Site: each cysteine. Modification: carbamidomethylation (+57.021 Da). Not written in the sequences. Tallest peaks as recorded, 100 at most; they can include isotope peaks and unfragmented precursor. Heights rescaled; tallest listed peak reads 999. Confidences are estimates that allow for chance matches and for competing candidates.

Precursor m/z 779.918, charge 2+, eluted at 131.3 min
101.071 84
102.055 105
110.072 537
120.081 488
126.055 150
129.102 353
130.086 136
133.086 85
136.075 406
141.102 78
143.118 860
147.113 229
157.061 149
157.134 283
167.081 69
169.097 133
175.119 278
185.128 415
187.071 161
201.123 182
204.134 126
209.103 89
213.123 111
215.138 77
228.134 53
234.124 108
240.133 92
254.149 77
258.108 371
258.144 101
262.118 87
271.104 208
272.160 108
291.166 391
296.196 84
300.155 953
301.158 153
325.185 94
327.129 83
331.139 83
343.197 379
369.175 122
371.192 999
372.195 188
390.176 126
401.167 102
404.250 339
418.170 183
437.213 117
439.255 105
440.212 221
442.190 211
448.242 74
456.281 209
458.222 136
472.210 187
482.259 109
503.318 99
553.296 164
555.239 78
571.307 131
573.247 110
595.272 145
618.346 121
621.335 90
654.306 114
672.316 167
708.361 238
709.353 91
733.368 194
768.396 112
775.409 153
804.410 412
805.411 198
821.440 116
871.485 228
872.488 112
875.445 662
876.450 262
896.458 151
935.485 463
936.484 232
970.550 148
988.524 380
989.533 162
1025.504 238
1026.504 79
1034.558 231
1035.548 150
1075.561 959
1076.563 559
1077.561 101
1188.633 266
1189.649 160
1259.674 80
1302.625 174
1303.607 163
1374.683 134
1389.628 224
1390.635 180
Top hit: IADAISLAADDVISGK, almost certain, 99%
Modified residues: none; Elemental formula: C67H115N17O25; Matched intensity: 47%; Bonds covered: 14 of 15; Source protein: fumarate hydratase (AaeL_AAEL008167, A0A1S4FIP0); Protein positions: 108-123; Protein's organism: Aedes aegypti
Marked peaks: 371.192 [b4], 1075.561 [y11], 300.155 [b3], 875.445 [y9], 1076.563 [y11 13C], 185.128 [b2], 804.410 [y8], 291.166 [y3], 988.524 [y10], 343.197 [a4], 258.108 [internal ADA], 129.102 [y1-H2O], 404.250 [y4], 157.134 [a2], 876.450 [y9 13C], 147.113 [y1], 805.411 [y8 13C], 733.368 [y7], 372.195 [b4 13C], 553.296 [b6-H2O], 989.533 [y10 13C], 301.158 [b3 13C], 130.086 [y1-NH3], 571.307 [b6], 204.134 [y2], 618.346 [y6], 272.160 [a3], 401.167 [internal ADDV], 1077.561 [y11 13C2], 258.144 [internal ISG], 503.318 [y5], 240.133 [internal ISG-H2O], 621.335 [y13-H2O 2+], 1259.674 [y13]

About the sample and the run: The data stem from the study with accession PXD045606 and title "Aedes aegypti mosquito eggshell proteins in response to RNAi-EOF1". The sample was taken from Aedes aegypti aegypti. Aedes aegypti females were injected with dsRNA against eggshell organizing factor 1 (EOF1) or a firefly luciferase control, then blood fed. Eggshells from mature follicles were isolated and their proteins compared by proteomics to find proteins changed by EOF1 knockdown. The sample: material: eggshell from mature ovarian follicles; extract: 6 M guanidine hydrochloride extraction, gel band; time: 4 days after blood meal. The digestion used trypsin. The experiment used Q Exactive Plus as its mass spectrometer.